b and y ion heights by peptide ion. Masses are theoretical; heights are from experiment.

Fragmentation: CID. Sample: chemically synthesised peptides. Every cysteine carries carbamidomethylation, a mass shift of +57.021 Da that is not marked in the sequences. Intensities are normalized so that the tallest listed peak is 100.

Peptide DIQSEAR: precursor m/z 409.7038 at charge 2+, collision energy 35
175.119 4 y(1)+
229.118 45 b(2)+
246.156 8 y(2)+
295.648 46 y(5)++
352.190 7 y(6)++
357.177 32 b(3)+
375.199 7 y(3)+
444.209 5 b(4)+
462.231 60 y(4)+
573.251 9 b(5)+
590.289 100 y(5)+
644.289 2 b(6)+
703.373 1 y(6)+

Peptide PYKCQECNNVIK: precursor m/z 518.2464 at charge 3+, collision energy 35
147.113 2 y(1)+
180.136 1 y(3)++
195.113 1 b(3)++
260.197 11 y(2)+
261.123 10 b(2)+
275.128 2 b(4)++
294.179 1 y(5)++
339.157 2 b(5)++
359.265 2 y(3)+
374.195 3 y(6)++
403.679 6 b(6)++
438.716 1 y(7)++
473.308 4 y(4)+
483.694 5 b(7)++
502.745 2 y(8)++
540.716 3 b(8)++
549.249 4 b(4)+
582.760 7 y(9)++
587.351 13 y(5)+
597.737 21 b(9)++
646.808 72 y(10)++
647.271 71 b(10)++
677.308 5 b(5)+
703.813 16 b(11)++
728.340 100 y(11)++
747.382 25 y(6)+
806.350 5 b(6)+
876.424 9 y(7)+
966.381 2 b(7)+
1004.483 2 y(8)+
1080.424 1 b(8)+
1164.514 5 y(9)+
1194.467 1 b(9)+
1292.609 1 y(10)+
1293.535 1 b(10)+

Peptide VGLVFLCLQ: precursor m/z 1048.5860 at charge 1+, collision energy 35
369.250 1 b(4)+
420.191 6 y(3)+
516.318 7 b(5)+
533.275 8 y(4)+
629.402 25 b(6)+
680.344 18 y(5)+
779.412 6 y(6)+
789.433 51 b(7)+
892.496 6 y(7)+
902.517 100 b(8)+
949.518 1 y(8)+

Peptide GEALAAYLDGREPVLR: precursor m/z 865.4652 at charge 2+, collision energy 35
258.108 3 b(3)+
288.203 2 y(2)+
371.193 2 b(4)+
387.271 1 y(3)+
442.230 4 b(5)+
471.262 2 y(8)++
484.324 60 y(4)+
513.267 6 b(6)+
527.804 2 y(9)++
559.285 1 b(11)++
609.336 4 y(10)++
613.367 12 y(5)+
644.854 5 y(11)++
672.333 2 b(13)++
676.330 9 b(7)+
680.373 6 y(12)++
721.867 1 b(14)++
736.915 4 y(13)++
769.468 1 y(6)+
772.433 96 y(14)++
789.414 6 b(8)+
826.489 100 y(7)+
836.954 1 y(15)++
904.441 11 b(9)+
941.516 3 y(8)+
961.463 1 b(10)+
1054.600 1 y(9)+
1117.564 10 b(11)+
1217.664 1 y(10)+
1246.606 54 b(12)+
1288.701 1 y(11)+
1343.659 8 b(13)+
1359.738 1 y(12)+
1442.727 6 b(14)+
1555.812 21 b(15)+
1672.902 1 y(15)+

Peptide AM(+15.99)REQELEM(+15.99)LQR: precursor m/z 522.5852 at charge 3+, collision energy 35
175.119 15 y(1)+
188.094 1 b(3)++
208.634 1 y(3)++
219.080 2 b(2)+
252.615 2 b(4)++
282.152 6 y(4)++
303.178 29 y(2)+
316.645 12 b(5)++
346.673 9 y(5)++
375.181 6 b(3)+
381.166 28 b(6)++
403.215 28 y(6)++
416.262 34 y(3)+
437.708 72 b(7)++
467.737 5 y(7)++
502.229 57 b(8)++
504.223 22 b(4)+
563.297 65 y(4)+
575.747 40 b(9)++
596.287 1 y(9)++
632.282 41 b(5)+
632.289 41 b(10)++
674.338 31 y(10)++
692.340 100 y(5)+
696.318 26 b(11)++
747.856 5 y(11)++
761.325 27 b(6)+
805.424 21 y(6)+
874.409 18 b(7)+
934.466 6 y(7)+
1003.451 5 b(8)+
1062.525 1 y(8)+
1150.487 1 b(9)+
1263.571 1 b(10)+

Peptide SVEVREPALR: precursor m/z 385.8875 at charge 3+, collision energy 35
175.119 1 y(1)+
187.108 12 b(2)+
228.650 1 y(4)++
286.164 1 b(5)++
288.203 1 y(2)+
293.171 1 y(5)++
316.150 1 b(3)+
350.685 1 b(6)++
359.240 1 y(3)+
371.222 2 y(6)++
415.219 1 b(4)+
420.756 7 y(7)++
456.293 1 y(4)+
485.277 100 y(8)++
491.272 1 b(9)++
534.812 2 y(9)++
571.320 1 b(5)+
585.336 1 y(5)+
700.362 1 b(6)+
797.415 1 b(7)+

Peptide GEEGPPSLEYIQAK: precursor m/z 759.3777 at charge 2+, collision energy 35
218.150 1 y(2)+
316.114 1 b(3)+
346.208 7 y(3)+
373.135 2 b(4)+
459.293 8 y(4)+
470.188 1 b(5)+
476.261 1 y(8)++
524.787 2 y(9)++
567.241 1 b(6)+
573.314 100 y(10)++
601.824 20 y(11)++
622.356 15 y(5)+
654.273 3 b(7)+
666.346 23 y(12)++
751.398 16 y(6)+
767.357 2 b(8)+
864.483 11 y(7)+
896.400 5 b(9)+
951.515 8 y(8)+
1048.567 18 y(9)+
1059.463 4 b(10)+
1145.620 24 y(10)+
1172.547 8 b(11)+
1202.642 18 y(11)+
1300.606 5 b(12)+
1331.684 1 y(12)+
1371.643 4 b(13)+

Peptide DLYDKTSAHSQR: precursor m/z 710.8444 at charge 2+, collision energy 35
229.118 5 b(2)+
303.178 5 y(2)+
390.210 20 y(3)+
392.182 9 b(3)+
393.696 4 y(7)++
412.195 1 b(7)++
447.714 1 b(8)++
457.744 32 y(8)++
507.209 16 b(4)+
515.257 18 y(9)++
516.243 3 b(9)++
527.268 38 y(4)+
559.759 2 b(10)++
596.789 48 y(10)++
598.306 26 y(5)+
635.304 11 b(5)+
653.331 72 y(11)++
685.338 77 y(6)+
736.351 16 b(6)+
786.385 100 y(7)+
823.383 5 b(7)+
894.420 9 b(8)+
914.480 31 y(8)+
1029.507 21 y(9)+
1031.479 15 b(9)+
1118.511 4 b(10)+
1192.571 5 y(10)+
1246.570 6 b(11)+

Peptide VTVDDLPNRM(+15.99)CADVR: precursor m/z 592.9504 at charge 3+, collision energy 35
175.119 1 y(1)+
195.111 1 y(3)++
201.123 11 b(2)+
230.629 1 y(4)++
274.187 16 y(2)+
389.214 1 y(3)+
415.219 3 b(4)+
460.251 1 y(4)+
462.213 2 y(7)++
505.767 1 b(9)++
519.234 1 y(8)++
530.246 3 b(5)+
567.761 29 y(9)++
579.285 1 b(10)++
620.282 1 y(5)+
624.303 9 y(10)++
643.330 4 b(6)+
681.816 13 y(11)++
739.330 43 y(12)++
740.383 12 b(7)+
752.332 14 b(13)++
767.317 1 y(6)+
788.864 100 y(13)++
801.866 2 b(14)++
839.388 14 y(14)++
854.425 1 b(8)+
1037.462 1 y(8)+
1317.593 1 b(11)+

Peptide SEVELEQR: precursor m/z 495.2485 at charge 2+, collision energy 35
175.119 5 y(1)+
217.082 55 b(2)+
273.156 1 y(4)++
303.178 16 y(2)+
316.150 25 b(3)+
337.677 1 y(5)++
387.211 32 y(6)++
432.220 34 y(3)+
445.193 19 b(4)+
451.733 1 y(7)++
545.304 37 y(4)+
558.277 17 b(5)+
674.347 64 y(5)+
687.320 10 b(6)+
773.415 100 y(6)+
815.378 8 b(7)+
902.458 1 y(7)+

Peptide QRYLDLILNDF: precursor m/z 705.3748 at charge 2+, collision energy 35
281.113 10 y(2)+
285.167 9 b(2)+
395.156 24 y(3)+
395.216 24 b(6)++
448.230 2 b(3)+
451.758 9 b(7)++
508.240 66 y(4)+
508.300 66 b(8)++
561.314 13 b(4)+
565.322 10 b(9)++
621.324 22 y(5)+
622.835 80 b(10)++
641.346 5 y(10)++
676.341 16 b(5)+
734.408 6 y(6)+
789.425 30 b(6)+
849.435 4 y(7)+
902.509 100 b(7)+
962.519 1 y(8)+
1015.594 47 b(8)+
1125.583 2 y(9)+
1129.636 11 b(9)+
1244.663 2 b(10)+
1281.684 1 y(10)+

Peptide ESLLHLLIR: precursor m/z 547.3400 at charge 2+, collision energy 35
175.119 8 y(1)+
217.082 2 b(2)+
288.203 12 y(2)+
326.219 27 y(5)++
330.166 12 b(3)+
347.200 1 b(6)++
382.761 15 y(6)++
401.287 31 y(3)+
439.303 26 y(7)++
443.250 4 b(4)+
482.819 29 y(8)++
514.371 49 y(4)+
580.309 13 b(5)+
651.430 100 y(5)+
693.393 12 b(6)+
764.514 29 y(6)+
806.477 9 b(7)+
877.598 5 y(7)+
919.561 10 b(8)+
964.630 1 y(8)+

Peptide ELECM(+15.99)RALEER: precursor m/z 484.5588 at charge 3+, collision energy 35
152.584 1 y(2)++
175.119 4 y(1)+
217.106 4 y(3)++
243.134 3 b(2)+
273.648 18 y(4)++
304.162 15 y(2)+
309.166 4 y(5)++
372.177 33 b(3)+
387.217 40 y(6)++
418.175 3 b(6)++
433.204 66 y(3)+
453.694 10 b(7)++
460.735 71 y(7)++
510.236 2 b(8)++
532.207 26 b(4)+
540.750 100 y(8)++
546.288 57 y(4)+
574.757 4 b(9)++
605.271 46 y(9)++
617.325 21 y(5)+
639.279 2 b(10)++
679.243 10 b(5)+
773.426 3 y(6)+
835.344 1 b(6)+
906.381 1 b(7)+
920.462 1 y(7)+
1080.492 1 y(8)+
1148.507 1 b(9)+

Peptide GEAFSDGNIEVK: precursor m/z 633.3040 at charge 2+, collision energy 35
187.071 6 b(2)+
246.181 8 y(2)+
258.108 19 b(3)+
330.190 1 y(6)++
375.224 20 y(3)+
405.177 18 b(4)+
431.219 1 y(8)++
488.308 9 y(4)+
492.209 11 b(5)+
504.753 15 y(9)++
540.272 47 y(10)++
602.351 5 y(5)+
604.793 1 y(11)++
607.236 14 b(6)+
659.372 26 y(6)+
664.257 1 b(7)+
774.399 37 y(7)+
778.300 3 b(8)+
861.431 100 y(8)+
891.384 13 b(9)+
1008.500 33 y(9)+
1020.427 12 b(10)+
1079.537 17 y(10)+
1119.495 19 b(11)+